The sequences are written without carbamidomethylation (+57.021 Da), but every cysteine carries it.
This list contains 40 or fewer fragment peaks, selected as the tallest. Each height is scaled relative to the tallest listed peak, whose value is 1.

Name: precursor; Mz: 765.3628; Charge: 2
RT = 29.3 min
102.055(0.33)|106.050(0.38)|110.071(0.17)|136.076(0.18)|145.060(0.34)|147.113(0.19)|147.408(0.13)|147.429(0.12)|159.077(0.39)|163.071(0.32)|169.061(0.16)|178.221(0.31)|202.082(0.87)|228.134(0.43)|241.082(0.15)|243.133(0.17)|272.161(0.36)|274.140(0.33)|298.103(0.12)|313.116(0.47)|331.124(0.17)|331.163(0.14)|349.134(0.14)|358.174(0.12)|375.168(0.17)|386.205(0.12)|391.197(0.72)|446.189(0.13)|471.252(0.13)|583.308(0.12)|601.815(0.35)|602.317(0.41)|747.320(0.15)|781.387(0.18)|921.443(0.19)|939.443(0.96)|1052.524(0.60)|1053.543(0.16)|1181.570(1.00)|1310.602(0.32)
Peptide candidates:
1. SALNLSHSELEEGGS (prob. 90%)
Formula: C62H100N18O27 | Mass error: +6.9 ppm | Backbone bonds with an ion: 9 of 14 | Observed mass: 1528.711 Da | Residues the ladder does not order: S1-A2, L5-E9
Peak identities: 106.050 [y1], 163.071 [y2], 349.134 [y4], 159.077 [b2], 272.161 [b3], 386.205 [b4], 939.443 [b9], 1052.524 [b10], 1181.570 [b11], 1310.602 [b12], 145.060 [y2-H2O], 202.082 [y3-H2O], 331.124 [y4-H2O], 921.443 [b9-H2O], 228.134 [int(LN)], 243.133 [int(EL)], 102.055 [E immonium], 110.071 [H immonium], 1053.543 [b10 isotope]

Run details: Sample conditions: run type: standard; material: synthetic tryptic peptide pool. Fragmentation by HCD; spectra measured on Orbitrap Fusion ETD. Source: synthetic peptides.